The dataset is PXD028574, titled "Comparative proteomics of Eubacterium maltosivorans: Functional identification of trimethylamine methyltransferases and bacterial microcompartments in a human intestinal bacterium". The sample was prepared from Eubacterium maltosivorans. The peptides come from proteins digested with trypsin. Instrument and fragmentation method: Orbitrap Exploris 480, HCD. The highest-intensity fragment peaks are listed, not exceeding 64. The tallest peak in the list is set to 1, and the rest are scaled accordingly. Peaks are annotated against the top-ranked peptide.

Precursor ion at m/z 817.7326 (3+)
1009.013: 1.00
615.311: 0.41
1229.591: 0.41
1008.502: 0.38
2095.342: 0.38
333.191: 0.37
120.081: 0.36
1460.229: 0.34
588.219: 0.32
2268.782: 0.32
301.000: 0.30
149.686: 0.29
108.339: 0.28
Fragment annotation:
| m/z | ion |
|---|---|
| 333.191 | y2 +WK |
| 615.311 | y10²⁺ |
| 1008.502 | y17²⁺ |
| 120.081 | Imm-F |
Proposed sequence: SSFNPFDEKGIPVEKQAEDWK
Probability correct: 0.60
Also possible: other (prob. 0.40)
Neutral mass: 2450.176 Da